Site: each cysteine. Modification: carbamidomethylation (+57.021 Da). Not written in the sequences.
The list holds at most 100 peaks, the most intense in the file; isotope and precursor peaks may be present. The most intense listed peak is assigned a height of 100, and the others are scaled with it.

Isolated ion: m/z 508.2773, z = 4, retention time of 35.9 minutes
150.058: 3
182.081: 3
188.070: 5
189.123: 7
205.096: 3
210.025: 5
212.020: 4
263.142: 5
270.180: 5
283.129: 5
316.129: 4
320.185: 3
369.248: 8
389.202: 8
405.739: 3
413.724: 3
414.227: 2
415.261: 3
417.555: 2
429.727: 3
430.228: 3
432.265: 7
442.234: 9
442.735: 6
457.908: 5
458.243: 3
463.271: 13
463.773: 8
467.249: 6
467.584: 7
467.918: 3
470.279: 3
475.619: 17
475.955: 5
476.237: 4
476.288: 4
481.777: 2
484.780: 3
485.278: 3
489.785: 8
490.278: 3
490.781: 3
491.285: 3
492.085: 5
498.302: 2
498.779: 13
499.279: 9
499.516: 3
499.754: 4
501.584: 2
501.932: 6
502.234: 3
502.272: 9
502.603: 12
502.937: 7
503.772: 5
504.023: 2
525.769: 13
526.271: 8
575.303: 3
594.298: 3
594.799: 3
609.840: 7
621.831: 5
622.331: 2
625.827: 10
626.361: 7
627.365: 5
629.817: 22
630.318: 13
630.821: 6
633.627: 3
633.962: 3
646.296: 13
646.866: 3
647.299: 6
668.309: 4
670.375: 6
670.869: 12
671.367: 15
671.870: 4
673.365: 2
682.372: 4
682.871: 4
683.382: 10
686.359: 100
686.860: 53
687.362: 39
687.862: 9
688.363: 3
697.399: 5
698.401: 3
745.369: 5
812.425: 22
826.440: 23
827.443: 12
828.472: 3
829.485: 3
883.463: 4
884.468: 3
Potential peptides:
1) KPACPILTVVTSAHEAKAH: 75%
Neutral mass: 2029.080 Da
Annotated peaks:
y(12)^3 417.555
y(9)^2 476.237
b(9)-H2O^2 481.777
b(9)^2 490.781
b(9)^2 iso1 491.285
prec-H2O^4 503.772
prec-NH3^4 504.023
y(10)^2 525.769
y(10)^2 iso1 526.271
y(11)^2 575.303
y(12)^2 625.827
y(13)-H2O^2 673.365
y(13)^2 682.372
y(13)^2 iso1 682.871
y(7)-H2O 745.369

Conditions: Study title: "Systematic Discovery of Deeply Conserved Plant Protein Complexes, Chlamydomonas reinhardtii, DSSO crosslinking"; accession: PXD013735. The biological source of the sample is Chlamydomonas reinhardtii. Recorded for this sample: run type: fraction series; strain: UTEX 90; material: whole-cell native extract; treatment: DSSO crosslinking (0.5 mM, 1 hour); extract: size exclusion chromatography fraction of native extract; fraction: SEC fraction 19. Proteolysis: chymotrypsin. For these measurements the instrument was Orbitrap Fusion Lumos and fragmentation was done by CID.